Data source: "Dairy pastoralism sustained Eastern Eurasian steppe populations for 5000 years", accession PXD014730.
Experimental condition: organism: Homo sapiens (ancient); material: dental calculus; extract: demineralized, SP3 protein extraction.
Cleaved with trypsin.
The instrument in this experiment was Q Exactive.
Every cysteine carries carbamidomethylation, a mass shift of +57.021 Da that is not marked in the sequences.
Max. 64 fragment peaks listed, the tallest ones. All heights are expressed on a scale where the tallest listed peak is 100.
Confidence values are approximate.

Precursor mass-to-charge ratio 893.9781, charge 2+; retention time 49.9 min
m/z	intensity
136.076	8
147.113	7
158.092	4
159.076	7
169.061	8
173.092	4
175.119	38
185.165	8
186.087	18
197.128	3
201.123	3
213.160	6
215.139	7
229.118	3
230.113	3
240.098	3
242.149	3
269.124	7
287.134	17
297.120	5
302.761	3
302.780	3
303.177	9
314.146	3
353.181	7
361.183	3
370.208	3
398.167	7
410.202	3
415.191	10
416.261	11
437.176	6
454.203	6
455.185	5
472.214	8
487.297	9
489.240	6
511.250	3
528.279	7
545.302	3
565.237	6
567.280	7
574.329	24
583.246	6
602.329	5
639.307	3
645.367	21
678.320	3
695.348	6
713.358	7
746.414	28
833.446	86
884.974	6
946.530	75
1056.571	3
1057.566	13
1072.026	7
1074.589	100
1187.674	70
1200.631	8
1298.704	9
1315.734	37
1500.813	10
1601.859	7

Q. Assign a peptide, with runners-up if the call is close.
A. GQTGQQLQLSTASALQR (confident)

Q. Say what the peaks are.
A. 175.119: y1 | 303.177: y2 | 416.261: y3 | 487.297: y4 | 574.329: y5 | 645.367: y6 | 746.414: y7 | 833.446: y8 | 946.530: y9 | 1074.589: y10 | 1187.674: y11 | 1315.734: y12 | 1500.813: y14 | 1601.859: y15 | 186.087: b2 | 287.134: b3 | 472.214: b5 | 713.358: b7 | 1056.571: y10-18 | 1057.566: y10-17 | 1298.704: y12-17 | 169.061: b2-17 | 269.124: b3-18 | 454.203: b5-18 | 455.185: b5-17 | 583.246: b6-17 | 695.348: b7-18 | 158.092: a2 | 884.974: p-18(2+) | 159.076: internal-TG | 173.092: internal-TA | 201.123: internal-LS | 230.113: internal-QT | 242.149: internal-QL | 314.146: internal-GQQ | 370.208: internal-QQL | 415.191: internal-QTGQ

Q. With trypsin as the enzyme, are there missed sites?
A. Zero.